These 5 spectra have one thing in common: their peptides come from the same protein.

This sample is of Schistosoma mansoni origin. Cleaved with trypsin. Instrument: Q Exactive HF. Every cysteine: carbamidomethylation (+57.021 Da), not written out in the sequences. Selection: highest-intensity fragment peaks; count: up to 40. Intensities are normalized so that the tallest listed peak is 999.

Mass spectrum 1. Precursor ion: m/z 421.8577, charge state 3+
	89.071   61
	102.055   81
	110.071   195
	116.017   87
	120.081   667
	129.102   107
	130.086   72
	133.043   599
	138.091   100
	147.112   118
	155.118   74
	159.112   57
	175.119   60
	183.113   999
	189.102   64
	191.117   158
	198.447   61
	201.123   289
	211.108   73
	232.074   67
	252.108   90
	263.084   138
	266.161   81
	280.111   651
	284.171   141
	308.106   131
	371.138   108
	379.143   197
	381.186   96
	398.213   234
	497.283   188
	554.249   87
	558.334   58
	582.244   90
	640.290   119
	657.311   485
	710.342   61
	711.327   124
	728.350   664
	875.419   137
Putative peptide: EVCFACVNHK
Probability: 99%
Identified fragments: 102.06: a1 | 110.07: Imm-H | 120.08: Imm-F | 129.10: y1-18 | 130.09: y1-17 | 133.04: Imm-C(cam) | 147.11: y1 | 201.12: a2 | 211.11: b2-18 | 232.07: int AC | 252.11: int NH | 266.16: y2-18 | 280.11: int CF-28 | 284.17: y2 | 308.11: int CF | 371.14: b3-18 | 379.14: int CFA | 381.19: y3-17 | 398.21: y3 | 497.28: y4 | 640.29: y5-17 | 657.31: y5 | 711.33: y6-17 | 728.35: y6 | 875.42: y7

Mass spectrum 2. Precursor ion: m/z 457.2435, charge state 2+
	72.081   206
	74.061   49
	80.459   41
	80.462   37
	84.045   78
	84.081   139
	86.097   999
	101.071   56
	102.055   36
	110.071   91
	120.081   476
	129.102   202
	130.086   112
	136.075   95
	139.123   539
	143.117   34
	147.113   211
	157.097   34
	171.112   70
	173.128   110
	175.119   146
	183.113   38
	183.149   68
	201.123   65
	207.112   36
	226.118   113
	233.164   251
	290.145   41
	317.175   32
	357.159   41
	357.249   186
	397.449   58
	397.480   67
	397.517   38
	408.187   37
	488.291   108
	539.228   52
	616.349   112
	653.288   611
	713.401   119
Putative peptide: (+42.01)-ASPQMPIK
Probability: 99%
Identified fragments: 84.05: Imm-Q-17 | 84.08: Imm-K-17 | 86.10: Imm-L/I | 101.07: Imm-Q | 129.10: y1-18 | 130.09: y1-17 | 147.11: y1 | 357.16: int PQM | 357.25: y3 | 408.19: b4-18 | 488.29: y4 | 539.23: b5-18 | 616.35: y5 | 713.40: y6

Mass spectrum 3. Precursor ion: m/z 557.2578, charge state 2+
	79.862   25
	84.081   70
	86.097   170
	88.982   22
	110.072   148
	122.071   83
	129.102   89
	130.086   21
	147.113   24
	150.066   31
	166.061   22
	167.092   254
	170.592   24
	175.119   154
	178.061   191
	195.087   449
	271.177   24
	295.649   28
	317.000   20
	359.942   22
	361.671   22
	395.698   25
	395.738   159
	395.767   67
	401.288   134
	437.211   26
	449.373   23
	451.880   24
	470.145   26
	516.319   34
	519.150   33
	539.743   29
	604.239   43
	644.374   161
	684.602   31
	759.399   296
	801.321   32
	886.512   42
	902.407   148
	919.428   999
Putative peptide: GHCDQDLIR
Probability: 99%
Identified fragments: 86.10: Imm-L/I | 110.07: Imm-H | 167.09: a2 | 175.12: y1 | 195.09: b2 | 271.18: y2-17 | 401.29: y3 | 470.15: b4 | 516.32: y4 | 519.15: int CDQD | 644.37: y5 | 759.40: y6 | 902.41: y7-17 | 919.43: y7

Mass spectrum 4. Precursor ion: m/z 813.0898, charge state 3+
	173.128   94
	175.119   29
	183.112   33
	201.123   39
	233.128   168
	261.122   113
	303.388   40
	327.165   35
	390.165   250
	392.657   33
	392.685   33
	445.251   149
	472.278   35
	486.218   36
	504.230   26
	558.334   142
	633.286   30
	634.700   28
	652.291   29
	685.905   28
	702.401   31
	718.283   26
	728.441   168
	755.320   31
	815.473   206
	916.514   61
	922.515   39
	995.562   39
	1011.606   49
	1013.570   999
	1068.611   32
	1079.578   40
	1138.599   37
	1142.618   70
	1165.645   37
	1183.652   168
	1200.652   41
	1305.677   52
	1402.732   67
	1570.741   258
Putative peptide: ISSDTIFVTAPYEPTSGIIGVNR
Probability: 99%
Identified fragments: 173.13: a2 | 175.12: y1 | 183.11: b2-18 | 201.12: b2 | 233.13: int PY-28 | 261.12: int PY | 390.17: int PYE | 445.25: y4 | 486.22: b5-18 | 504.23: b5 | 558.33: y5 | 728.44: y7 | 815.47: y8 | 916.51: y9 | 995.56: y10-18 | 1013.57: y10 | 1142.62: y11 | 1305.68: y12 | 1402.73: y13

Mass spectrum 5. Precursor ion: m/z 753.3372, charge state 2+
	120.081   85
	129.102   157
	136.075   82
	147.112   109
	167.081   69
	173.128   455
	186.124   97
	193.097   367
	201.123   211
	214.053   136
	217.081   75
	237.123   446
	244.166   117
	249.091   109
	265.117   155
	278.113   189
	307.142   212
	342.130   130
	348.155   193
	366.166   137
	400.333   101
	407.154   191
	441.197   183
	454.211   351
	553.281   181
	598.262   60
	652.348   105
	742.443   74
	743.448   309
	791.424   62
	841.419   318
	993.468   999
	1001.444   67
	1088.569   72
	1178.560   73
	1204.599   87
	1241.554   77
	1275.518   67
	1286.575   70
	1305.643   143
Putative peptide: TYTM(+15.99)PEDVVFCK
Probability: 99%
Identified fragments: 120.08: Imm-F | 129.10: y1-18 | 136.08: Imm-Y | 147.11: y1 | 237.12: a2 | 249.09: int TM(+15.99) | 265.12: b2 | 307.14: y2 | 342.13: int PED | 348.16: b3-18 | 366.17: b3 | 441.20: int PEDV | 454.21: y3 | 553.28: y4 | 652.35: y5 | 993.47: y8 | 1241.55: y10

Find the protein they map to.
Clathrin heavy chain (A0A3Q0KQD5).